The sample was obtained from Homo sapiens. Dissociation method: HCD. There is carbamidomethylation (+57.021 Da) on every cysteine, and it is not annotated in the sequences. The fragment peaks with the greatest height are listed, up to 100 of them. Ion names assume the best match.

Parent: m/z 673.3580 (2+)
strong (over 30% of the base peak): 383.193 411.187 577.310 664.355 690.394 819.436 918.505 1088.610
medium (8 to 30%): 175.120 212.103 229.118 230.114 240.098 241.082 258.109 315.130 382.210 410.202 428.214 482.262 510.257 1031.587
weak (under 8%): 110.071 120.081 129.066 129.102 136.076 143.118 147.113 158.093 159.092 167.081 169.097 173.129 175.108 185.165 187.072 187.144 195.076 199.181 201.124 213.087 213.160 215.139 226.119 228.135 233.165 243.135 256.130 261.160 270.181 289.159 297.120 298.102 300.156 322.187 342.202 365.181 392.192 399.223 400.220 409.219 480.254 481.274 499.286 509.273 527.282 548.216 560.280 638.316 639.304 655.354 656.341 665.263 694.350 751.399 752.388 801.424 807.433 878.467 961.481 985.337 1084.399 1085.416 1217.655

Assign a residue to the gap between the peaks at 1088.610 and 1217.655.
The separation is 129.045, consistent with glutamate (E) at residue mass 129.043.

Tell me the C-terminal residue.
Arginine, R.

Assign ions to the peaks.
120.081: F immonium
158.093: y1-NH3
169.097: int PA
175.120: y1
185.165: int LV-CO
187.072: int EG
201.124: int VE-CO
213.160: int LV
215.139: int EL-CO
229.118: int VE
230.114: a2
240.098: b2-H2O
241.082: b2-NH3
243.135: int EL
256.130: int PAS
258.109: b2
270.181: int GLV
297.120: b3-H2O
298.102: b3-NH3
300.156: int EGL
315.130: b3
322.187: y2
342.202: int LVE
392.192: y3-NH3
399.223: int EGLV
400.220: a4
409.219: y3
410.202: b4-H2O
411.187: b4-NH3
428.214: b4
480.254: y4
499.286: a5
509.273: b5-H2O
510.257: b5-NH3
527.282: b5
560.280: y5-NH3
577.310: y5
638.316: b6-H2O
639.304: b6-NH3
664.355: p-H2O++
690.394: y6
751.399: b7-H2O
752.388: b7-NH3
801.424: y7-H2O
819.436: y7
918.505: y8
1031.587: y9
1088.610: y10
1217.655: y11

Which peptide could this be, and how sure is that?
1. QEGLVELPASFR (0.99)

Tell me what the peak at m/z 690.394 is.
The ion y6 accounts for m/z 690.394: the last 6 residues (LPASFR), charge 1+.

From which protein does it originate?
Epithelial sodium channel subunit delta (SCNN1D, P51172), residues 210 to 221.